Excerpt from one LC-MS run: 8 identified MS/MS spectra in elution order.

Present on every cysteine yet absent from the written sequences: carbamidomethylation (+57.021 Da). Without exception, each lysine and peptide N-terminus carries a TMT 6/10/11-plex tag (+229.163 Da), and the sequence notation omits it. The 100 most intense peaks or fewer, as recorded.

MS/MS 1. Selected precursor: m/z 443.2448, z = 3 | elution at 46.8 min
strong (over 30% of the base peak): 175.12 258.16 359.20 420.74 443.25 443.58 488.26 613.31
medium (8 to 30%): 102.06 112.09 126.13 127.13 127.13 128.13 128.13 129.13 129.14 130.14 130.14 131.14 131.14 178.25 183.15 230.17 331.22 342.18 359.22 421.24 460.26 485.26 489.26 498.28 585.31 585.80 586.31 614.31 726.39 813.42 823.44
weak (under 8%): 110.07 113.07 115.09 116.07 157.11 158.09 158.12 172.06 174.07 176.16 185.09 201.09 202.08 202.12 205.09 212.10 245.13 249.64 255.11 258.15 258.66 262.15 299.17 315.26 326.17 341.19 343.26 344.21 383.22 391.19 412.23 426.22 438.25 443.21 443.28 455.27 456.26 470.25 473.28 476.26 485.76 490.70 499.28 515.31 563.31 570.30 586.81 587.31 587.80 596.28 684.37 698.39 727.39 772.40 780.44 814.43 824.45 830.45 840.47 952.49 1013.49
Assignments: Imm-E at 102.06, Imm-R-NH3 at 112.09, reporter ion at 126.13, reporter ion at 127.13, reporter ion at 127.13, reporter ion at 128.13, reporter ion at 128.13, reporter ion at 129.13, reporter ion at 129.14, reporter ion at 130.14, reporter ion at 130.14, reporter ion at 131.14, reporter ion at 131.14, y1-H2O at 157.11, y1-NH3 at 158.09, y1 at 175.12, internal-PS at 185.09, whole tag at 230.17, y2-NH3 at 245.13, y4-NH3^2 at 249.64, y4^2 at 258.16, y4^2 isotope at 258.66, y2 at 262.15, internal-PID at 326.17, a1 at 331.22, y3-H2O at 341.19, y3-NH3 at 342.18, y3 at 359.20, b1 at 359.22, y7-NH3^2 at 412.23, y7^2 at 420.74, y7^2 isotope at 421.24, p^3 at 443.25, p^3 isotope at 443.58, a2 at 460.26, b2-H2O at 470.25, b6-H2O^2 at 476.26, b6^2 at 485.26, b6^2 isotope at 485.76, b2 at 488.26, b2 isotope at 489.26, y4-NH3 at 498.28, y4-NH3 isotope at 499.28, y4 at 515.31, b3 at 585.31, b3 isotope at 586.31, y5-NH3 at 613.31, y5-NH3 isotope at 614.31, b4 at 698.39, y6-NH3 at 726.39, y6-NH3 isotope at 727.39, b5 at 813.42, b5 isotope at 814.43, y7-NH3 at 823.44, y7-NH3 isotope at 824.45, y7 at 840.47
Hits:
1. EEPIDRPSR - 99%
Precursor error: +2.3 ppm
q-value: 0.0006
Taxon: Desulfitobacterium hafniense
Precursor neutral mass: 1326.713 Da

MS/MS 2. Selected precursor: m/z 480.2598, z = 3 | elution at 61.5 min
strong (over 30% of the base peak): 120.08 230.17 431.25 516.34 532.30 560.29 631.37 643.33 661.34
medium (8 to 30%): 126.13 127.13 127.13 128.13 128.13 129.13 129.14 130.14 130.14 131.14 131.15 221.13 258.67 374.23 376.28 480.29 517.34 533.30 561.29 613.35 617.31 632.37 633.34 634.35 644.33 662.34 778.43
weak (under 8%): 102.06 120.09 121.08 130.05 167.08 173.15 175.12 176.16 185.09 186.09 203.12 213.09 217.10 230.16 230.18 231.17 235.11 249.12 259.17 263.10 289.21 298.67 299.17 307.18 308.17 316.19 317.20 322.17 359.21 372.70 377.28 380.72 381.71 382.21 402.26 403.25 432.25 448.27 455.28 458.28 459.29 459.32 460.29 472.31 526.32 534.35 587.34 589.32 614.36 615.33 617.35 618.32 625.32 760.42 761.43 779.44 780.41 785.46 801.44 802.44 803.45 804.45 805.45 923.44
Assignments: Imm-E at 102.06, Imm-F at 120.08, Imm-F isotope at 121.08, reporter ion at 126.13, reporter ion at 127.13, reporter ion at 127.13, reporter ion at 128.13, reporter ion at 128.13, reporter ion at 129.13, reporter ion at 129.14, reporter ion at 130.14, reporter ion at 130.14, reporter ion at 131.14, reporter ion at 131.15, internal-TF-CO at 221.13, y2^2 at 230.16, whole tag at 230.17, whole tag isotope at 231.17, internal-FD-CO at 235.11, internal-TF at 249.12, y3^2 at 258.67, y3^2 isotope at 259.17, internal-FD at 263.10, a1 at 289.21, y4-H2O^2 at 307.18, y4^2 at 316.19, b1 at 317.20, b2 at 374.23, y1 at 376.28, y1 isotope at 377.28, y5-H2O^2 at 380.72, a3 at 403.25, b3 at 431.25, b3 isotope at 432.25, y2 at 459.32, y3 at 516.34, y3 isotope at 517.34, a4 at 532.30, a4 isotope at 533.30, b4 at 560.29, b4 isotope at 561.29, y4-H2O at 613.35, y4-H2O isotope at 614.36, y4 at 631.37, y4 isotope at 632.37, a5 at 633.34, a5 isotope at 634.35, b5-H2O at 643.33, b5-H2O isotope at 644.33, b5 at 661.34, b5 isotope at 662.34, y5-H2O at 760.42, y5-H2O isotope at 761.43, y5 at 778.43, y5 isotope at 779.44, b7 at 923.44
Hits:
1. SGGETFDGT(-18.01)K - 90%
Precursor error: +4.9 ppm
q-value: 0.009
Taxon: Desulfitobacterium hafniense
Precursor neutral mass: 1437.758 Da

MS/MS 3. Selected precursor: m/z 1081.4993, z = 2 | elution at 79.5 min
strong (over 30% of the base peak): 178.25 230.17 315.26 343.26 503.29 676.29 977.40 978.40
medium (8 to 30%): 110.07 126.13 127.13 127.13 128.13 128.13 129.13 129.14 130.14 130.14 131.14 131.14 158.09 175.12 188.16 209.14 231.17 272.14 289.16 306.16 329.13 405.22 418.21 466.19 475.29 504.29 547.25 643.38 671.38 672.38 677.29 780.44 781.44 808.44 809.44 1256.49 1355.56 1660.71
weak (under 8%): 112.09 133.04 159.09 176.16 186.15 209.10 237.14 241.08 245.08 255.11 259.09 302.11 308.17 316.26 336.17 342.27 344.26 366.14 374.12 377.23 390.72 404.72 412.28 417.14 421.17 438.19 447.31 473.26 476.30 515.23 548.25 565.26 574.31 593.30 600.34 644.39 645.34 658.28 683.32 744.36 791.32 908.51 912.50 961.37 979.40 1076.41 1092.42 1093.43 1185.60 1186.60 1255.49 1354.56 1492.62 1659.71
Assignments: Imm-H at 110.07, Imm-R-NH3 at 112.09, reporter ion at 126.13, reporter ion at 127.13, reporter ion at 127.13, reporter ion at 128.13, reporter ion at 128.13, reporter ion at 129.13, reporter ion at 129.14, reporter ion at 130.14, reporter ion at 130.14, reporter ion at 131.14, reporter ion at 131.14, Imm-C(cam) at 133.04, y1-NH3 at 158.09, Imm-W at 159.09, y1 at 175.12, internal-AH at 209.10, internal-HV-CO at 209.14, whole tag at 230.17, whole tag isotope at 231.17, internal-HV at 237.14, internal-EE-H2O at 241.08, internal-DE at 245.08, internal-EE at 259.09, y2-NH3 at 272.14, y2 at 289.16, internal-DW at 302.11, internal-PAH at 306.16, internal-AHV at 308.17, a1 at 315.26, a1 isotope at 316.26, internal-CPA at 329.13, b1 at 343.26, b1 isotope at 344.26, internal-DEE at 374.12, internal-PAHV at 405.22, internal-DWD at 417.14, y3 at 418.21, internal-CPAH at 466.19, a2 at 475.29, a2 isotope at 476.30, b2 at 503.29, b2 isotope at 504.29, internal-HVYD at 515.23, y4 at 547.25, y4 isotope at 548.25, b8^2 at 593.30, b3 at 600.34, a4 at 643.38, a4 isotope at 644.39, y5-H2O at 658.28, b4 at 671.38, b4 isotope at 672.38, y5 at 676.29, y5 isotope at 677.29, internal-PAHVYD at 683.32, a5 at 780.44, a5 isotope at 781.44, y6 at 791.32, b5 at 808.44, b5 isotope at 809.44, y7 at 977.40, y7 isotope at 978.40, y7 2nd isotope at 979.40, y8 at 1092.42, y8 isotope at 1093.43, b8 at 1185.60, b8 isotope at 1186.60, y9 at 1255.49, y10 at 1354.56, y10 isotope at 1355.56, y13 at 1659.71
Hits:
1. ICPAHVYDWDEEENR - 99%
Precursor error: +4.8 ppm
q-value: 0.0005
Taxon: Desulfitobacterium hafniense
Precursor neutral mass: 2160.984 Da

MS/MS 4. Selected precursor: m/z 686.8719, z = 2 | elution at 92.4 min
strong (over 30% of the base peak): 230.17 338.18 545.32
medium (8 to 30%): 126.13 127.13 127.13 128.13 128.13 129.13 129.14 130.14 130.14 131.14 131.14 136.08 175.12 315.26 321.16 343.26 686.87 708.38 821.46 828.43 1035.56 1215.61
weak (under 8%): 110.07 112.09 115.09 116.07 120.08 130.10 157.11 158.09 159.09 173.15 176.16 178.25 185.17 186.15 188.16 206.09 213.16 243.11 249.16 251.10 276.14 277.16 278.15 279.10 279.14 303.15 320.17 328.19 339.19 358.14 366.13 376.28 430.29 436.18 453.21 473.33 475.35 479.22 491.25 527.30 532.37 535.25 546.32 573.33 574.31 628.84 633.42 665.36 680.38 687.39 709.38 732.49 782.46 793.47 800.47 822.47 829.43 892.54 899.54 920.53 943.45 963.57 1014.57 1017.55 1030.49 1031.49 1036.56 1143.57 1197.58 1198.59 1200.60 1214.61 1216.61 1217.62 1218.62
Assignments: Imm-R-NH3 at 112.09, reporter ion at 126.13, reporter ion at 127.13, reporter ion at 127.13, reporter ion at 128.13, reporter ion at 128.13, reporter ion at 129.13, reporter ion at 129.14, reporter ion at 130.14, reporter ion at 130.14, reporter ion at 131.14, reporter ion at 131.14, Imm-Y at 136.08, y1-H2O at 157.11, y1-NH3 at 158.09, y1 at 175.12, internal-LV-CO at 185.17, internal-LV at 213.16, whole tag at 230.17, internal-YL-CO at 249.16, internal-DY-CO at 251.10, internal-YL at 277.16, internal-DY at 279.10, a1 at 315.26, y2-H2O at 320.17, y2-NH3 at 321.16, internal-LVD at 328.19, y2 at 338.18, y2 isotope at 339.19, b1 at 343.26, internal-SDY at 366.13, b2 at 430.29, y3-NH3 at 436.18, y3 at 453.21, internal-SDYL at 479.22, internal-DYLV at 491.25, b3-H2O at 527.30, y4-NH3 at 535.25, b3 at 545.32, b3 isotope at 546.32, y5 at 665.36, a4 at 680.38, p^2 at 686.87, b4 at 708.38, b4 isotope at 709.38, a5 at 793.47, b5 at 821.46, b5 isotope at 822.47, y6 at 828.43, y6 isotope at 829.43, a6 at 892.54, b6 at 920.53, y7 at 943.45, b7-H2O at 1017.55, y8 at 1030.49, y8 isotope at 1031.49, b7 at 1035.56, b7 isotope at 1036.56
Hits:
1. ISDYLVDYR - 99%
Precursor error: +4.0 ppm
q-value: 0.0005
Taxon: Desulfitobacterium hafniense
Precursor neutral mass: 1371.729 Da

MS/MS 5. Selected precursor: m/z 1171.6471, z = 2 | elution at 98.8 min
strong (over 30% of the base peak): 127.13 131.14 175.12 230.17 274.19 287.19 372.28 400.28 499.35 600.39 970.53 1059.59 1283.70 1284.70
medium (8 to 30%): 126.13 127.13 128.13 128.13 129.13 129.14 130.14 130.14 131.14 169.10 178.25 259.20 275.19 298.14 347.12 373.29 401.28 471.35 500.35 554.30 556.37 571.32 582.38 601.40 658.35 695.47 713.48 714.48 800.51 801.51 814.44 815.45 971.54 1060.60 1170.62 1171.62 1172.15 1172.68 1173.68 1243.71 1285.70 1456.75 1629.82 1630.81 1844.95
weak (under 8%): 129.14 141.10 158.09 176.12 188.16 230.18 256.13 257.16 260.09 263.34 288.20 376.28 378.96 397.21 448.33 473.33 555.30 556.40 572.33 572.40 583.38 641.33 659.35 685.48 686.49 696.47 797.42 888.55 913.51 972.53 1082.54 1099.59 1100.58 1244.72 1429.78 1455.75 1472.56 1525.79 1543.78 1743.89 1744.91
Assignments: reporter ion at 126.13, reporter ion at 127.13, reporter ion at 127.13, reporter ion at 128.13, reporter ion at 128.13, reporter ion at 129.13, reporter ion at 129.14, reporter ion at 129.14, reporter ion at 130.14, reporter ion at 130.14, reporter ion at 131.14, reporter ion at 131.14, internal-PA-CO at 141.10, y1-NH3 at 158.09, internal-PA at 169.10, y1 at 175.12, y1 isotope at 176.12, whole tag at 230.17, internal-SPA at 256.13, y2-NH3 at 257.16, a1 at 259.20, internal-SGD at 260.09, y2 at 274.19, y2 isotope at 275.19, b1 at 287.19, b1 isotope at 288.20, internal-PAQ(+0.98) at 298.14, internal-SSGD at 347.12, a2 at 372.28, a2 isotope at 373.29, internal-PAQ(+0.98)V at 397.21, b2 at 400.28, b2 isotope at 401.28, a3 at 471.35, b3 at 499.35, b3 isotope at 500.35, y5-NH3 at 554.30, y5-NH3 isotope at 555.30, y5 at 571.32, y5 isotope at 572.33, a4 at 572.40, b4-H2O at 582.38, b4-H2O isotope at 583.38, b4 at 600.39, b4 isotope at 601.40, y6-NH3 at 641.33, y6 at 658.35, y6 isotope at 659.35, a5 at 685.48, a5 isotope at 686.49, b5-H2O at 695.47, b5-H2O isotope at 696.47, b5 at 713.48, b5 isotope at 714.48, y8-NH3 at 797.42, b6 at 800.51, b6 isotope at 801.51, y8 at 814.44, y9 at 913.51, y10 at 970.53, y10 isotope at 971.54, y10 2nd isotope at 972.53, b9 at 1059.59, b9 isotope at 1060.60, y11 at 1099.59, y11 isotope at 1100.58, b11 at 1243.71, b11 isotope at 1244.72, y13 at 1283.70, y13 isotope at 1284.70, y13 2nd isotope at 1285.70, b13 at 1429.78, y15 at 1455.75, y15 isotope at 1456.75, y17 at 1629.82
Hits:
1. GIVTISSGDIAEGVGVSPAQ(+0.98)VR - 98%
Precursor error: +4.5 ppm
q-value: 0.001
Taxon: Desulfitobacterium hafniense
Precursor neutral mass: 2341.280 Da

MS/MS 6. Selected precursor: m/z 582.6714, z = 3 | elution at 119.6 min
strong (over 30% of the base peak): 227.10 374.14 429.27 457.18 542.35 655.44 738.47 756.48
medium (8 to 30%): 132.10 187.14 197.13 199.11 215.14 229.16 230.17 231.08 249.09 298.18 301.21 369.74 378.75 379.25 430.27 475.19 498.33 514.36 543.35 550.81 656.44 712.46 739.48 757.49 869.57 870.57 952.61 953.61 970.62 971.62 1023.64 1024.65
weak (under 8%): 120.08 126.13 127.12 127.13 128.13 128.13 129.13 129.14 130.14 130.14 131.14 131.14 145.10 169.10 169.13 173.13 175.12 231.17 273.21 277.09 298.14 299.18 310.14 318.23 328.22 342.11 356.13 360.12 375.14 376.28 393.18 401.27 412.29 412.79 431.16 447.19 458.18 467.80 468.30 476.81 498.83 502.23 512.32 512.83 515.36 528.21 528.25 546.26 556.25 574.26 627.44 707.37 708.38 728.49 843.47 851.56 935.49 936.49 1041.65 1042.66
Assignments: reporter ion at 126.13, reporter ion at 127.12, reporter ion at 127.13, reporter ion at 128.13, reporter ion at 128.13, reporter ion at 129.13, reporter ion at 129.14, reporter ion at 130.14, reporter ion at 130.14, reporter ion at 131.14, reporter ion at 131.14, y1 at 132.10, internal-AP at 169.10, internal-LT-CO at 187.14, internal-LT-H2O at 197.13, internal-PE-CO at 199.11, internal-LT at 215.14, internal-PE at 227.10, whole tag at 230.17, internal-M(+15.99)T-H2O at 231.08, whole tag isotope at 231.17, internal-M(+15.99)T at 249.09, a1 at 273.21, internal-EM(+15.99) at 277.09, internal-APE at 298.14, b1 at 301.21, internal-LLT at 328.22, internal-PEM(+15.99)-H2O at 356.13, internal-PEM(+15.99) at 374.14, internal-PEM(+15.99) isotope at 375.14, a2 at 401.27, b2 at 429.27, b2 isotope at 430.27, internal-PEM(+15.99)T at 475.19, a3 at 514.36, a3 isotope at 515.36, b3 at 542.35, b3 isotope at 543.35, internal-PEM(+15.99)TV at 574.26, a4 at 627.44, b4 at 655.44, b4 isotope at 656.44, a5 at 728.49, b5-H2O at 738.47, b5-H2O isotope at 739.48, b5 at 756.48, b5 isotope at 757.49, b6-H2O at 851.56, b6 at 869.57, b6 isotope at 870.57, b7-H2O at 952.61, b7-H2O isotope at 953.61, b7 at 970.62, b7 isotope at 971.62, b8-H2O at 1023.64, b8-H2O isotope at 1024.65, b8 at 1041.65, b8 isotope at 1042.66
Hits:
1. AQLLTLTAPEM(+15.99)TVL - 90%
2. AQLLTLTAP(+15.99)EMTVL - 10%
The site of the modification is ambiguous.
Precursor error: +4.4 ppm
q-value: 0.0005
Taxon: Desulfitobacterium hafniense
Precursor neutral mass: 1744.992 Da

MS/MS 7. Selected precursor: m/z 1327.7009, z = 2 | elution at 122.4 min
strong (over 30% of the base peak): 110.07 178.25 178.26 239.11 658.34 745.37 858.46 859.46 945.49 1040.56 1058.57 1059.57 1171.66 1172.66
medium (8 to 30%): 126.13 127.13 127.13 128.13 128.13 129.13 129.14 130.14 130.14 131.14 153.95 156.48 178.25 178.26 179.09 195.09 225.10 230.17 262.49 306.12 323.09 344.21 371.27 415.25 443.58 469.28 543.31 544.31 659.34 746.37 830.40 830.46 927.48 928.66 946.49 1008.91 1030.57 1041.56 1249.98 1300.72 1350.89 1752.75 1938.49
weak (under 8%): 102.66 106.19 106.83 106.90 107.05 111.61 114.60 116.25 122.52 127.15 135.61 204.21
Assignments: Imm-H at 110.07, reporter ion at 126.13, reporter ion at 127.13, reporter ion at 127.13, reporter ion at 128.13, reporter ion at 128.13, reporter ion at 129.13, reporter ion at 129.14, reporter ion at 130.14, reporter ion at 130.14, reporter ion at 131.14, internal-HS at 225.10, whole tag at 230.17, internal-TH at 239.11, b1 at 344.21, b2 at 415.25, y4 at 469.28, b3 at 543.31, b3 isotope at 544.31, b4 at 658.34, b4 isotope at 659.34, b5 at 745.37, b5 isotope at 746.37, a6 at 830.46, b6 at 858.46, b6 isotope at 859.46, b7-H2O at 927.48, b7 at 945.49, b7 isotope at 946.49, a8 at 1030.57, b8-H2O at 1040.56, b8-H2O isotope at 1041.56, b8 at 1058.57, b8 isotope at 1059.57, b9 at 1171.66, b9 isotope at 1172.66
Hits:
1. NAQDSISLIQTAEGALNETHSIL - 90%
Precursor error: +4.2 ppm
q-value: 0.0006
Taxon: Desulfitobacterium hafniense
Precursor neutral mass: 2653.387 Da

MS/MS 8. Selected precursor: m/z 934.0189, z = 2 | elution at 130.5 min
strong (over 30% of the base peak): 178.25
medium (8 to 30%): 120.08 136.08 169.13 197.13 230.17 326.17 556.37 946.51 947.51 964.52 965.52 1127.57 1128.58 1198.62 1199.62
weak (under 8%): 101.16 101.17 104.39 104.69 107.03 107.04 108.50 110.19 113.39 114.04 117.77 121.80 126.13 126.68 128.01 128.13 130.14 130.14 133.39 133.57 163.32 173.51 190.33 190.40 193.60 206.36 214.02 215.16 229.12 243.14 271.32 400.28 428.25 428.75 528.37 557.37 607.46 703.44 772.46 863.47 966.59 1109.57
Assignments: Imm-F at 120.08, reporter ion at 126.13, reporter ion at 128.13, reporter ion at 130.14, reporter ion at 130.14, Imm-Y at 136.08, whole tag at 230.17, internal-PVE at 326.17, b2 at 400.28, a4 at 528.37, b4 at 556.37, b4 isotope at 557.37, b5 at 703.44, b6 at 863.47, b7-H2O at 946.51, b7 at 964.52, b7 isotope at 965.52, b8-H2O at 1109.57, b8 at 1127.57, b8 isotope at 1128.58, b9 at 1198.62
Hits:
1. VAGVFCTYAPVELVL - 99%
Precursor error: +3.7 ppm
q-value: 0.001
Taxon: Desulfitobacterium hafniense
Precursor neutral mass: 1866.023 Da

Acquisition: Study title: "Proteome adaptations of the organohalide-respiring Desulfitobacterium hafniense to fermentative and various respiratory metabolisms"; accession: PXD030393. Organism of origin: Desulfitobacterium hafniense DCB-2. Desulfitobacterium hafniense strain DCB-2 was grown in six conditions (pyruvate fermentation and five respiratory combinations of electron donors: pyruvate, lactate, H2; and acceptors: fumarate, the organohalide 3-chloro-4-hydroxyphenylacetate) to identify proteins linked to each energy metabolism. Triplicate cultures (18 samples) were split over two TMT10plex sets with a pooled bridge channel, each set fractionated into 12 OFF-Gel fractions. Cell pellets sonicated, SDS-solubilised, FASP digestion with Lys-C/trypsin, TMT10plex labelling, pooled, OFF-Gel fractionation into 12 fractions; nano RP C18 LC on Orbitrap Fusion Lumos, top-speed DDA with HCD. Sample details: strain: DCB-2; material: cells; extract: OFF-Gel peptide fraction; fraction: 01. The sample was digested using trypsin. Mass spectrometer: Orbitrap Fusion Lumos. Fragmentation method: HCD.